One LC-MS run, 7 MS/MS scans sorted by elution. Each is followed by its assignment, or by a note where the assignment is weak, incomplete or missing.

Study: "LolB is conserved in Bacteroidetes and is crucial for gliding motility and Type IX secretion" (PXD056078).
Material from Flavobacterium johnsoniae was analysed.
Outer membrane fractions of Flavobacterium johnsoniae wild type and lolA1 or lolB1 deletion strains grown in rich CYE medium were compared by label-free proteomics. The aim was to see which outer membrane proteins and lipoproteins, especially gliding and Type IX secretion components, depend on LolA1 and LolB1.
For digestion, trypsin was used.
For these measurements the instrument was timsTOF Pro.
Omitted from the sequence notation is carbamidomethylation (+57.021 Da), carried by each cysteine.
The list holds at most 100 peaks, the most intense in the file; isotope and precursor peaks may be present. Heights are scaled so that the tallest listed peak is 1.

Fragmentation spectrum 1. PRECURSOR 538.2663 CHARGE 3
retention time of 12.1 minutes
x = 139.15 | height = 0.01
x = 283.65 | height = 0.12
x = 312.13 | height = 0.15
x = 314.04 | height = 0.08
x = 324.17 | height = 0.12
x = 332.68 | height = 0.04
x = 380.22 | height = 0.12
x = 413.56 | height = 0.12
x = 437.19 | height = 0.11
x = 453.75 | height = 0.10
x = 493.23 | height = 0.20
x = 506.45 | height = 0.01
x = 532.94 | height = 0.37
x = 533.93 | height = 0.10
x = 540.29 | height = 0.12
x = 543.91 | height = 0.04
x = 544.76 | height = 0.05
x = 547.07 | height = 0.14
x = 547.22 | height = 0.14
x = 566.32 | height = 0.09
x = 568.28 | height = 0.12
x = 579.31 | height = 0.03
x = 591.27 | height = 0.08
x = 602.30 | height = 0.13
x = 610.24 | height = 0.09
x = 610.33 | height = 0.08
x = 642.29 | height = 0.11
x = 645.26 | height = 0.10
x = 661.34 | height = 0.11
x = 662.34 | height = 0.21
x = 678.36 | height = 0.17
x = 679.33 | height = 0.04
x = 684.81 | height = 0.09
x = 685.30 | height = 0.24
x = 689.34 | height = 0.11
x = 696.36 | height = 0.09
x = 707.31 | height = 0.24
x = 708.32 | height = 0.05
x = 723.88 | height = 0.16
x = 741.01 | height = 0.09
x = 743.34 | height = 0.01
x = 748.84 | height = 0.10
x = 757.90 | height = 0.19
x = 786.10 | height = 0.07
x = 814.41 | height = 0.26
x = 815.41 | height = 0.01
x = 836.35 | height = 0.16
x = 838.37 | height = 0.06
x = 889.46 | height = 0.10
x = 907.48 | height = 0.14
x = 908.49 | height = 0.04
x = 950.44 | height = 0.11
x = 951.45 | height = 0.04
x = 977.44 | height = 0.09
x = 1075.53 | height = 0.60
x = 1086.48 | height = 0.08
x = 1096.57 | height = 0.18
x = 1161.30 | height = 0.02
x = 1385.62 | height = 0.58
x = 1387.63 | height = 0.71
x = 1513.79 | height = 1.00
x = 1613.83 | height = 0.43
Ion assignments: 493.23 y4, 707.31 y6, 836.35 y7, 1086.48 y9, 1385.62 y12, 332.68 b6(2+), 453.75 b8(2+), 684.81 y12-17(2+), 748.84 y13-17(2+), 324.17 b6-17(2+), 380.22 b7-18(2+), 889.46 b8-17, 437.19 NANH internal
Candidates, best first:
* VKNANHIEVDCSAR [0.90]

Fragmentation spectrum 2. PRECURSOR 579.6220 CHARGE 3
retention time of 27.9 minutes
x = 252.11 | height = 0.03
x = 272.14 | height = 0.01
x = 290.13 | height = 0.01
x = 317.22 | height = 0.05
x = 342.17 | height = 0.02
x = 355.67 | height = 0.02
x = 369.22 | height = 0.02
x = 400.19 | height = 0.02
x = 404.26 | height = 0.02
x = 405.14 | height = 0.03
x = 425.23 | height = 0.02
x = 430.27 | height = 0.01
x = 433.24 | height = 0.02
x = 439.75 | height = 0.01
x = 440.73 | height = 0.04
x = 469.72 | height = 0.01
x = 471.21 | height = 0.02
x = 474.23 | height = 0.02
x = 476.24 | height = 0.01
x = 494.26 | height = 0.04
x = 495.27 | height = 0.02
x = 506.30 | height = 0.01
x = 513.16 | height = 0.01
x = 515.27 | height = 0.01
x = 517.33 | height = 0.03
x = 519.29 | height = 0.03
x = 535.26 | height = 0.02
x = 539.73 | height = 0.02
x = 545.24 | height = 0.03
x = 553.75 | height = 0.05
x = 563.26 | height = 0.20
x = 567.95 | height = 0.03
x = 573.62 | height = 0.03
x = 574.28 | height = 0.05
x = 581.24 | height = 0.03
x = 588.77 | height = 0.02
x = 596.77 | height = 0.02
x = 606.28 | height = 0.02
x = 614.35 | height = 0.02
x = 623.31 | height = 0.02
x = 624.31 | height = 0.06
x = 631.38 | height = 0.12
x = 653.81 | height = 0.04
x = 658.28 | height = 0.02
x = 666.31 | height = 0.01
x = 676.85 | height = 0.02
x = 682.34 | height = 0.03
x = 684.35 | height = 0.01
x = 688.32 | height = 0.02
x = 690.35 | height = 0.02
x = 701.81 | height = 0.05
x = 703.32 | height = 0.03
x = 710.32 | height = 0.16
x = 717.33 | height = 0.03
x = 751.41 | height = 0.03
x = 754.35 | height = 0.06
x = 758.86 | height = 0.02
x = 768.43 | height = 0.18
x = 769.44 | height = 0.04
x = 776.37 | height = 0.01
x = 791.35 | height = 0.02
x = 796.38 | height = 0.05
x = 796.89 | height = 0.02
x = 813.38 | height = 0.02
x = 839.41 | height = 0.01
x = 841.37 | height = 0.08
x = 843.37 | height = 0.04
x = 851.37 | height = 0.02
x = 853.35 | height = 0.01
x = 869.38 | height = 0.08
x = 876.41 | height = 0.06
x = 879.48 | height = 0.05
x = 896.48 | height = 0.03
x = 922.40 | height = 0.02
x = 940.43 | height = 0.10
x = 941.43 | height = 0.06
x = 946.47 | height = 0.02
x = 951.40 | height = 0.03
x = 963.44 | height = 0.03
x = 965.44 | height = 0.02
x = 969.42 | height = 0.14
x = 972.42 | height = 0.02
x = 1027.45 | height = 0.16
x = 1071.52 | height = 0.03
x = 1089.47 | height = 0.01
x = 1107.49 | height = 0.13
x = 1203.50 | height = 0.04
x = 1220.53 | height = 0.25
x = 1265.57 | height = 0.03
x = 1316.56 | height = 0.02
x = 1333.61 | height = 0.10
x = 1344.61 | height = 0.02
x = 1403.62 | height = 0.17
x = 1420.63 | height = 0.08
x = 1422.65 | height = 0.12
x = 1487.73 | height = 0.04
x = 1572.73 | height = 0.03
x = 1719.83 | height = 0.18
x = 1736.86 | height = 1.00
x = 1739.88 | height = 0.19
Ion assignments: 317.22 y3, 404.26 y4, 517.33 y5, 631.38 y6, 768.43 y7, 272.14 b2, 400.19 b3, 563.26 b4, 710.32 b5, 841.37 b6, 969.42 b7, 553.75 b8(2+), 1220.53 b9, 1333.61 b10, 1420.63 b11, 614.35 y6-17, 751.41 y7-17, 879.48 y8-17, 439.75 y8-18(2+), 545.24 b4-18, 951.40 b7-18, 1089.47 b8-17, 1203.50 b9-17, 1316.56 b10-17, 1403.62 b11-17, 701.81 b11-18(2+), 758.86 b12-17(2+), 1572.73 b13-18, 535.26 a4, 682.34 a5, 941.43 a7, 573.62 prec-18(3+), 1736.86 prec, 769.44 y7 13C
Candidates, best first:
* RDQYFMQHNISLGK [0.50]
* RDQYFMQHNLSLGK [0.50]
Probably co-isolated: MSADMESIM[+15.9949]K (2+), giving 405.14 b4, 494.26 y4, 623.31 y5, 754.35 y6, 869.38 y7

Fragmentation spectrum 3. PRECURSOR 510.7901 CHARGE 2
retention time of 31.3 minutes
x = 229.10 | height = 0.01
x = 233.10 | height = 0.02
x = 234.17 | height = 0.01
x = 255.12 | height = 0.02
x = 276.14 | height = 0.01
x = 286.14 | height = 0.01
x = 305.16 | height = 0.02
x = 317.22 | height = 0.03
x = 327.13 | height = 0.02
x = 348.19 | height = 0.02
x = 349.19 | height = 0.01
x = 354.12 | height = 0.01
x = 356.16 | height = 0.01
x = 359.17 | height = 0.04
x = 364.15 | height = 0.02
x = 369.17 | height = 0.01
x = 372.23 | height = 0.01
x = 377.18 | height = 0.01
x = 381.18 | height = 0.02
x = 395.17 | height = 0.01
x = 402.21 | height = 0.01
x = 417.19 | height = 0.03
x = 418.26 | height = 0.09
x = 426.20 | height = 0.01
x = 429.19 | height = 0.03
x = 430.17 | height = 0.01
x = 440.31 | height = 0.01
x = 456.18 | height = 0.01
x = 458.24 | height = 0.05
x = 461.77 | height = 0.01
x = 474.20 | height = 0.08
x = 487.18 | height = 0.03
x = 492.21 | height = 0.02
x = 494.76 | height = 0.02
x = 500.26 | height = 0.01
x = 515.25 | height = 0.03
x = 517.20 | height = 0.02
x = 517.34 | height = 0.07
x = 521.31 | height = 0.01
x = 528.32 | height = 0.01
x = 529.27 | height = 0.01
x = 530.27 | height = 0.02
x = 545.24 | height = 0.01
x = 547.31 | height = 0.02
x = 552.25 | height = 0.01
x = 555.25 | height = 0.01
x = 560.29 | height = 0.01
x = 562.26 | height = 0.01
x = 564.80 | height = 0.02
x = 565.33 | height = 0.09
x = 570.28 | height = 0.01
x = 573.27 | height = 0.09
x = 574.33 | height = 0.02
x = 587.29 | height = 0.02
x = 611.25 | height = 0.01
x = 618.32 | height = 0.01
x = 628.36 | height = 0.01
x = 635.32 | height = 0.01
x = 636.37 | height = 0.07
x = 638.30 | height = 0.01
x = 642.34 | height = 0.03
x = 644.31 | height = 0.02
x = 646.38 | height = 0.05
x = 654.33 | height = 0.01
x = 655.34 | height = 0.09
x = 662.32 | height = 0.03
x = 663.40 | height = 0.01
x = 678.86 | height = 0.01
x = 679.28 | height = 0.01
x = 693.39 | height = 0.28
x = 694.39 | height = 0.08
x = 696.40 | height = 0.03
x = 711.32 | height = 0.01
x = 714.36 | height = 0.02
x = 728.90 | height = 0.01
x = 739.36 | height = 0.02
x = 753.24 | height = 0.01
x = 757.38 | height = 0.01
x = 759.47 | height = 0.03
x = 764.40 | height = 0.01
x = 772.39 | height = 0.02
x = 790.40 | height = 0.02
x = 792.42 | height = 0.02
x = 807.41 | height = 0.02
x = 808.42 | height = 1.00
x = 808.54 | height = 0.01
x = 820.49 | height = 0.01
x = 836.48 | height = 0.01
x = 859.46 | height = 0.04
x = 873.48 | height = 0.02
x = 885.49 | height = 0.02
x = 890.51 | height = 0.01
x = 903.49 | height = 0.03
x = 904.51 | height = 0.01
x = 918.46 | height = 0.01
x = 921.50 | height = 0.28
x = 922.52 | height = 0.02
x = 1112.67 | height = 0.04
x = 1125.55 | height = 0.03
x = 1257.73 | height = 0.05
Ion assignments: 317.22 y3, 418.26 y4, 565.33 y5, 636.37 y6, 693.39 y7, 808.42 y8, 921.50 y9, 790.40 y8-18, 903.49 y9-18, 276.14 GAF internal, 348.19 FTV internal, 377.18 GAFT internal, 694.39 y7 13C
Candidates, best first:
* VLDGAFTVAK [0.99]

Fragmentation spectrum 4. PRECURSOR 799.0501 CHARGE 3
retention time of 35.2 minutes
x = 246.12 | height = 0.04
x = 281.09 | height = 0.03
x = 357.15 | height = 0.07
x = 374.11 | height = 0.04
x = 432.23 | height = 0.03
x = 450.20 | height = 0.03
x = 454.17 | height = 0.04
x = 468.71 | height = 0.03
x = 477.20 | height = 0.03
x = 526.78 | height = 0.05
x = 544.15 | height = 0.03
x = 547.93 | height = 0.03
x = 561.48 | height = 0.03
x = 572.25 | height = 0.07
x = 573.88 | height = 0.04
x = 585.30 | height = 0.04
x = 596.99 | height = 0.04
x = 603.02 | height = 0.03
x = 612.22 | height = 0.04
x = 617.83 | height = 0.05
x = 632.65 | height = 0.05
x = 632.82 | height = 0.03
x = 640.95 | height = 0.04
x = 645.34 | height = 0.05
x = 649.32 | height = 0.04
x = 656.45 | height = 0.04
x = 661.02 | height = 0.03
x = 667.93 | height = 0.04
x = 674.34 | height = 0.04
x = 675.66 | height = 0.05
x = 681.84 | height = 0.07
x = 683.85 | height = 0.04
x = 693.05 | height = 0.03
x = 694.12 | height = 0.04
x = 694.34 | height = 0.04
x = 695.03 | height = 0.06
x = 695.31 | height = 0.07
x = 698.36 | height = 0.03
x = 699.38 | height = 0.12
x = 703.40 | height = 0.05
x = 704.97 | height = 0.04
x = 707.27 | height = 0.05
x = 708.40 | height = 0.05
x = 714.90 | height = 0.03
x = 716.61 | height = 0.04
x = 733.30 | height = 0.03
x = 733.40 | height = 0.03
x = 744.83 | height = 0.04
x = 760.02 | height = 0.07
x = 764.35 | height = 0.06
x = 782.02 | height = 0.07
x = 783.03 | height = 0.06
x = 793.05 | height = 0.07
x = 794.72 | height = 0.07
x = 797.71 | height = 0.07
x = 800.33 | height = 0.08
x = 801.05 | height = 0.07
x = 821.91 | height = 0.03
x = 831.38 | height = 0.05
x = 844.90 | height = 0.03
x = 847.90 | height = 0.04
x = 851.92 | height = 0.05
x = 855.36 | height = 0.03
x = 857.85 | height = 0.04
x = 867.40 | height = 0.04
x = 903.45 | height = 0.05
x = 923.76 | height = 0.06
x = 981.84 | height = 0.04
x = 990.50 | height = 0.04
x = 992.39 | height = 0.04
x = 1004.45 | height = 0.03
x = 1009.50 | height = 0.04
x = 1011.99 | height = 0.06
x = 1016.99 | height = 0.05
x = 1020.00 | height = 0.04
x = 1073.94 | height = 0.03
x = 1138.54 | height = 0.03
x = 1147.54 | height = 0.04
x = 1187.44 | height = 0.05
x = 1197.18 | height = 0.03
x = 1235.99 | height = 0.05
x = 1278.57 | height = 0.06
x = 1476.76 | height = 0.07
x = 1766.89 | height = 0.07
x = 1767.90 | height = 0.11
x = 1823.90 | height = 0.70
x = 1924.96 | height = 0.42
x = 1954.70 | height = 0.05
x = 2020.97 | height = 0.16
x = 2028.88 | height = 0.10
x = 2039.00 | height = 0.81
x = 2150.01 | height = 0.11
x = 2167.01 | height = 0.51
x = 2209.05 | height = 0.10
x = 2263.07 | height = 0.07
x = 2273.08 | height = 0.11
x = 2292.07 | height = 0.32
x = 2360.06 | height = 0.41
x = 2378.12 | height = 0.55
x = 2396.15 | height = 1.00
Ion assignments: 699.38 y5, 990.50 y7, 681.84 y10(2+), 1766.89 y14, 1823.90 y15, 1924.96 y16, 2039.00 y17, 1020.00 y17(2+), 2167.01 y18, 357.15 b3, 572.25 b5, 903.45 y15-18(2+), 2020.97 y17-18, 2150.01 y18-17, 2263.07 y19-18, 454.17 b4-17, 793.05 prec-18(3+), 1767.90 y14 13C
Candidates, best first:
* NNQNTGGAYIEKDQYTYFIR [0.90]

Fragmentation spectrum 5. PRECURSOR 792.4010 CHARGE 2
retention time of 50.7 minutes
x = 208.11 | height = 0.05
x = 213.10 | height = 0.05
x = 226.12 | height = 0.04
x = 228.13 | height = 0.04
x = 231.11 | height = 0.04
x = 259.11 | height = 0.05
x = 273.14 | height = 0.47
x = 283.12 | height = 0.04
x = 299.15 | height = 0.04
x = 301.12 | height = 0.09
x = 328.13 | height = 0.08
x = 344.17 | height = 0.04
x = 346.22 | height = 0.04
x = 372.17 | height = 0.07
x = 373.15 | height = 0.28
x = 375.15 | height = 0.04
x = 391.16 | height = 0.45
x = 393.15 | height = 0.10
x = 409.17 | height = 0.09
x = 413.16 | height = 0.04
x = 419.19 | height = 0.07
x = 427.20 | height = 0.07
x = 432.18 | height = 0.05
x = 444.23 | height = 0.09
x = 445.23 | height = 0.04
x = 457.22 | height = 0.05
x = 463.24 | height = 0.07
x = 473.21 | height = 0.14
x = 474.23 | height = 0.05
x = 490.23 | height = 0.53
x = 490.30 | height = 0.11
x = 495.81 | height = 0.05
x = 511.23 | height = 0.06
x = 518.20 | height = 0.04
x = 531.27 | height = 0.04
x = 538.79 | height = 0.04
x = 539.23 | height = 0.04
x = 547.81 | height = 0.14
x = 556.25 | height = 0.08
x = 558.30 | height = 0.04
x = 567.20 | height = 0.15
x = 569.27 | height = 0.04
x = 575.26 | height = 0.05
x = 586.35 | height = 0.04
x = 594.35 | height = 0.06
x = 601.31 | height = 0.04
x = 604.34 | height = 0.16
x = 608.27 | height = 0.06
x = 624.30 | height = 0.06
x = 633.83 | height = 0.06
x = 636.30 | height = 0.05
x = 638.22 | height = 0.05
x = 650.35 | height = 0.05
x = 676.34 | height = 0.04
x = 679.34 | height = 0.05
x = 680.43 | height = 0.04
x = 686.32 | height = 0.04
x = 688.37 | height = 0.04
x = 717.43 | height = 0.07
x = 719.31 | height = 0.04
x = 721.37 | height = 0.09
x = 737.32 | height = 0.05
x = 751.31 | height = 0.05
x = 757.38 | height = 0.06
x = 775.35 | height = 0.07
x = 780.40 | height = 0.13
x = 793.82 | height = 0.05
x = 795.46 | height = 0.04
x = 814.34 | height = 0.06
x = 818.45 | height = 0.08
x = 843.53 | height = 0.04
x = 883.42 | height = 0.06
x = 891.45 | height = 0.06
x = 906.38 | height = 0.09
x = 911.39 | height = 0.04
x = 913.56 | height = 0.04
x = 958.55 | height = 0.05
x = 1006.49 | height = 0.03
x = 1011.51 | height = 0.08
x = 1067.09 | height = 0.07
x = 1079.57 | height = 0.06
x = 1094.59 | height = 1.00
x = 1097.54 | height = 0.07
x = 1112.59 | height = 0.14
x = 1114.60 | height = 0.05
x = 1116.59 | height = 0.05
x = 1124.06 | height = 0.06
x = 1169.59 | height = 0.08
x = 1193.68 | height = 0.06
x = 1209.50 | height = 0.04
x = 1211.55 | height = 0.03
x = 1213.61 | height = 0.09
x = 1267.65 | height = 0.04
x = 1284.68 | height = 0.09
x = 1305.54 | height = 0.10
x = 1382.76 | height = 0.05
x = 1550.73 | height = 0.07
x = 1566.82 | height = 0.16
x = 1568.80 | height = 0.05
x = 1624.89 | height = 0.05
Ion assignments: 650.35 y5, 1094.59 y9, 1193.68 y10, 391.16 b3, 490.23 b4, 538.79 y9-18(2+), 259.11 b2-18, 373.15 b3-18, 569.27 b5-18
Candidates, best first:
* EFNVPLYAEFINK [0.60]
Probably co-isolated: NWATTYMINPFVK (2+), giving 372.17 b3, 473.21 b4, 490.30 y4, 717.43 y6, 737.32 b6, 1112.59 y9

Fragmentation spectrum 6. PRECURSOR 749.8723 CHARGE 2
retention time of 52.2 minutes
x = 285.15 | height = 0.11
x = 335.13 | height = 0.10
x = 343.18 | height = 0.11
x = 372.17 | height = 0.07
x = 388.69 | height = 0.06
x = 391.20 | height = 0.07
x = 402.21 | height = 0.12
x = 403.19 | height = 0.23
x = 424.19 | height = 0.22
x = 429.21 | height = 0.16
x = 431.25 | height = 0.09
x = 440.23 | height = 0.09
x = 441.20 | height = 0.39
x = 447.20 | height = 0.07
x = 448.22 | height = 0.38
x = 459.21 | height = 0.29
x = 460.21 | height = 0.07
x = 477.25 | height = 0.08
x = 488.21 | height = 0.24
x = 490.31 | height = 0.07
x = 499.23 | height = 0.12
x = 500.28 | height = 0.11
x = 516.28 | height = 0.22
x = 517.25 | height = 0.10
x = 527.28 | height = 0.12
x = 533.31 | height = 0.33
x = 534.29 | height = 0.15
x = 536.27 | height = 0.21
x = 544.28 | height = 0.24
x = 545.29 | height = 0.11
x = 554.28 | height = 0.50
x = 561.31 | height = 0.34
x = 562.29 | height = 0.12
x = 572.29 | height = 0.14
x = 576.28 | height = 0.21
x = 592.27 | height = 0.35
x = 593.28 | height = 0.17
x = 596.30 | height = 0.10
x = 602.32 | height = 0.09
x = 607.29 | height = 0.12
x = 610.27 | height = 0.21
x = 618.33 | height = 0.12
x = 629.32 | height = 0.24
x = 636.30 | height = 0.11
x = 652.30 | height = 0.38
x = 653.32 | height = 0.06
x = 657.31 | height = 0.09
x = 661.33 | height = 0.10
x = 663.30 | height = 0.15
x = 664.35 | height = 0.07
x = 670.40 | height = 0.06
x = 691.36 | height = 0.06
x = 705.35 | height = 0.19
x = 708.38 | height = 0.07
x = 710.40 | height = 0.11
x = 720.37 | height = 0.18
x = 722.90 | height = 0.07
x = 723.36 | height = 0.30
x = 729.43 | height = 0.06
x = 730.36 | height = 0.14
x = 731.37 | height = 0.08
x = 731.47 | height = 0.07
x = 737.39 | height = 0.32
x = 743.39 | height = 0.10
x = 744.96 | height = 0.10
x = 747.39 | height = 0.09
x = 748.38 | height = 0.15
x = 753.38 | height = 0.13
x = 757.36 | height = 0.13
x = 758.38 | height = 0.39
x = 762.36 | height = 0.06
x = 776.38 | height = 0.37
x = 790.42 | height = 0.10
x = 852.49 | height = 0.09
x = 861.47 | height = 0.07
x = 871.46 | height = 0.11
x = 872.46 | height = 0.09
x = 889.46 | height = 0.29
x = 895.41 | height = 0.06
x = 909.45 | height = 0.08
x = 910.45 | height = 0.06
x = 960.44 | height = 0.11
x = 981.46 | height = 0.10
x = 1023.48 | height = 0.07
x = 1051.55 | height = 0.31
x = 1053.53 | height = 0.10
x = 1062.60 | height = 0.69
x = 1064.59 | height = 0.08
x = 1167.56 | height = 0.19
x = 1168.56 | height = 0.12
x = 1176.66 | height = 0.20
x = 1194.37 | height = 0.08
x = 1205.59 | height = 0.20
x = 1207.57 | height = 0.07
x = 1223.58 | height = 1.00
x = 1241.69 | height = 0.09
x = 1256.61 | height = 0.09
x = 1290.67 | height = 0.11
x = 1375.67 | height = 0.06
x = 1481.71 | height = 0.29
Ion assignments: 723.36 y7, 1256.61 y12, 459.21 b4, 572.29 b5, 629.32 b6, 776.38 b7, 889.46 b8, 1223.58 b11, 429.21 y5-18, 592.27 y6-18, 705.35 y7-18, 909.45 y9-18, 441.20 b4-18, 554.28 b5-18, 758.38 b7-18, 871.46 b8-18, 1205.59 b11-18, 1375.67 b13-18, 748.38 a7, 861.47 a8, 335.13 YNG internal, 391.20 IYN internal, 448.22 IYNG internal, 460.21 b4 13C, 593.28 y6-18 13C, 872.46 b8-18 13C, 910.45 y9-18 13C
Candidates, best first:
* ELESIGFIYNGIGS [0.99]

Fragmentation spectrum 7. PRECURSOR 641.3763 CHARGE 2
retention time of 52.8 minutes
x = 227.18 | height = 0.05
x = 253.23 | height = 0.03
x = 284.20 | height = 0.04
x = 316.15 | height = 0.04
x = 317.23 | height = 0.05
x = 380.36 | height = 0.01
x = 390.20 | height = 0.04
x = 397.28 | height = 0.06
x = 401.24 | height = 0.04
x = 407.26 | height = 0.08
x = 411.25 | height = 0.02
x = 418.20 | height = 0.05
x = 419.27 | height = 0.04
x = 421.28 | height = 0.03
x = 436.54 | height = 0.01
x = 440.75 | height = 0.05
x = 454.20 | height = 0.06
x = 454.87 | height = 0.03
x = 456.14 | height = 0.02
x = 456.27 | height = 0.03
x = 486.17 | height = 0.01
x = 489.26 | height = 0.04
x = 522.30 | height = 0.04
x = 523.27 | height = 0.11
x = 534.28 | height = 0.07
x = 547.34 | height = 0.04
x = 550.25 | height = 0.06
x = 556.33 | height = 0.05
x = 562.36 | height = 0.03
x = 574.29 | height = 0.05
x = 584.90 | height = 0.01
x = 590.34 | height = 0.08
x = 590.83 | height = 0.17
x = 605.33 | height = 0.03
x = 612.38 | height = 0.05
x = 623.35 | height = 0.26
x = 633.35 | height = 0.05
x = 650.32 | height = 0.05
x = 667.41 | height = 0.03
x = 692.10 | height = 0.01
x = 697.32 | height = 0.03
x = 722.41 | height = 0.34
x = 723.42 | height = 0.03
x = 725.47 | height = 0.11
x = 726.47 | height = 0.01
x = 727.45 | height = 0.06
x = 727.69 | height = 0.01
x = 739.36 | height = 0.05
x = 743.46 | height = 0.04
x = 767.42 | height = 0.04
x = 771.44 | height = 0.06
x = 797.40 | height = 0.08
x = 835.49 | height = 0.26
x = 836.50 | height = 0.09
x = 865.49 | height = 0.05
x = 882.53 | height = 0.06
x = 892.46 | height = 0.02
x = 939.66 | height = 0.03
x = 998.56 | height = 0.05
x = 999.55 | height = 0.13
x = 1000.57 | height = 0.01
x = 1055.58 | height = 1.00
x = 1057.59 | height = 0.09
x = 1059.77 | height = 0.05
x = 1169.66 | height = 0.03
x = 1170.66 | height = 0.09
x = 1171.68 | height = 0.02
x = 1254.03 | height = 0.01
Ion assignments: 407.26 y3, 522.30 y4, 722.41 y6, 835.49 y7, 998.56 y8, 1055.58 y9, 284.20 b3, 605.33 y5-18, 723.42 y6 13C, 836.50 y7 13C
Candidates, best first:
* LIGYLVTDFIK [0.99]